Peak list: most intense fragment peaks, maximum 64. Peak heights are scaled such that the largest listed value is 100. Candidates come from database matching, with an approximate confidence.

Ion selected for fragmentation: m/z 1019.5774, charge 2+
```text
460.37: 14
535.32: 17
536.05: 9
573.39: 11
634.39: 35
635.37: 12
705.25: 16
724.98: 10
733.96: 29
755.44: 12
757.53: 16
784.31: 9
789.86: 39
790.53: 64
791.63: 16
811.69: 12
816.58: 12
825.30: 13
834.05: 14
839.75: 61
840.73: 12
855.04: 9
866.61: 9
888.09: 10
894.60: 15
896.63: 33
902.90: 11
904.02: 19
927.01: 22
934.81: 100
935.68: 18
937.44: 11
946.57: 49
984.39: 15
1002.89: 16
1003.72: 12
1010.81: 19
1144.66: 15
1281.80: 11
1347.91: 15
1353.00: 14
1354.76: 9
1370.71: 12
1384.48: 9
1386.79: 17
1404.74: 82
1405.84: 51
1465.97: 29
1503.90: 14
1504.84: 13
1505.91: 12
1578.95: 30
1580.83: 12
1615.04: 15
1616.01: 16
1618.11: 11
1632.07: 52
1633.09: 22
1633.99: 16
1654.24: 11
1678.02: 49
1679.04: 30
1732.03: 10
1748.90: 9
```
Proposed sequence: VAHVQVGNN(-nh3)LEHALLVLTK (0.35) or VAHVQVGN(-nh3)NLEHALLVLTK (0.35) or something unlisted (0.30)
Localization is not certain.
Peak labels, assuming the first: 460.37 y4; 573.39 y5; 757.53 y7; 894.60 y8; 1347.91 y12; 1404.74 y13; 1503.90 y14; 1632.07 y15; 816.58 y15^2+; 934.81 y17^2+; 535.32 b5; 634.39 b6; 1144.66 b11; 1281.80 b12; 1465.97 b14; 1578.95 b15; 1678.02 b16; 839.75 b16^2+; 946.57 b18^2+; 1386.79 y13-H2O; 1615.04 y15-NH3; 1010.81 prec-H2O^2+; 635.37 b6 M+1; 1405.84 y13 M+1; 1504.84 y14 M+1; 1616.01 y15-NH3 M+1; 1633.09 y15 M+1; 1679.04 b16 M+1

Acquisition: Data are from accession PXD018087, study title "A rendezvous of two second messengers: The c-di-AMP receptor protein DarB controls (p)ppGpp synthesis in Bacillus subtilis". Source organism: Bacillus subtilis subsp. subtilis str. 168. The study sought binding partners of the c-di-AMP receptor protein DarB in Bacillus subtilis. His-tagged DarB immobilised on a Ni-NTA column was incubated with B. subtilis crude extract, with an empty vector column as control. In vivo, Strep-tagged DarB or an empty vector was enriched from cells grown at low or high potassium, and co-eluting proteins were identified by LC-MS/MS of gel bands. Sample conditions: strain: 168; material: affinity pull-down eluate; extract: SDS-PAGE gel band, in-gel trypsin digest. Proteins were digested with trypsin. Precursors were fragmented using CID. Fragment tolerance: 0.5 m/z.